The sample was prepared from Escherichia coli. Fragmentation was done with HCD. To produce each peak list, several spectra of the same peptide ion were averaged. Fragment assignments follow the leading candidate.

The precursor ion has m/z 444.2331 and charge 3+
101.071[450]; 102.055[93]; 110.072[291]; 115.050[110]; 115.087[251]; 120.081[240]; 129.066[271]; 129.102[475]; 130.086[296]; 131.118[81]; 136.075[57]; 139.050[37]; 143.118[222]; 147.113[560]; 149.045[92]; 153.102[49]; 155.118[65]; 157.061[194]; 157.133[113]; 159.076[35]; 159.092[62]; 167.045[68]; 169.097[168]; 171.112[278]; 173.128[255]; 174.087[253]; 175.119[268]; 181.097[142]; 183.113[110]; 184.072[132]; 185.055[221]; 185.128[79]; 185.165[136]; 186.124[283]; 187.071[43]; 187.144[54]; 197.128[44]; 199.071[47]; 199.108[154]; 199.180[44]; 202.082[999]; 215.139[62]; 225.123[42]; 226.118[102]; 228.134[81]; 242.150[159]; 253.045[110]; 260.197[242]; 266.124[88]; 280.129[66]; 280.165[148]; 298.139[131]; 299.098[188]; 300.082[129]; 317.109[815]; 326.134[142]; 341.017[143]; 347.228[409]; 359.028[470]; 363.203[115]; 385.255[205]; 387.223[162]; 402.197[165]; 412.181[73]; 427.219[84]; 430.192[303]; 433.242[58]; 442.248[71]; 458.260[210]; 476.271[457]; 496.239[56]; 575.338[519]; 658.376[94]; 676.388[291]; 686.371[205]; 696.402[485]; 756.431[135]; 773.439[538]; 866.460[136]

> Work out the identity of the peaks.
147.113 (y1 +K), 260.197 (y2 +L), 347.228 (y3 +S), 476.271 (y4 +E), 575.338 (y5 +V), 676.388 (y6 +T), 773.439 (y7 +P), 387.223 (y7^2+), 202.082 (b2 +NS), 317.109 (b3 +D), 430.192 (b4 +I), 129.102 (y1-H2O), 130.086 (y1-NH3), 458.260 (y4-H2O), 658.376 (y6-H2O), 442.248 (y8-H2O^2+), 184.072 (b2-H2O), 185.055 (b2-NH3), 299.098 (b3-H2O), 300.082 (b3-NH3), 412.181 (b4-H2O), 174.087 (a2), 402.197 (a4), 171.112 (internal PT-CO), 181.097 (internal PT-H2O), 199.108 (internal PT), 226.118 (internal QP), 242.150 (internal IQ), 427.219 (internal PTVE), 101.071 (imm(Q)), 102.055 (imm(E))

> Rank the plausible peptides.
NSDIQPTVESLK
ID confidence: 99%
Could also be: n/a

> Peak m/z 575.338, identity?
m/z 575.338 is identified as y5, representing the last 5 residues (VESLK), charge 1+.

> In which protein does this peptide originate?
Histidine-binding periplasmic protein (hisJ, P0AEU0), residues 121 to 132.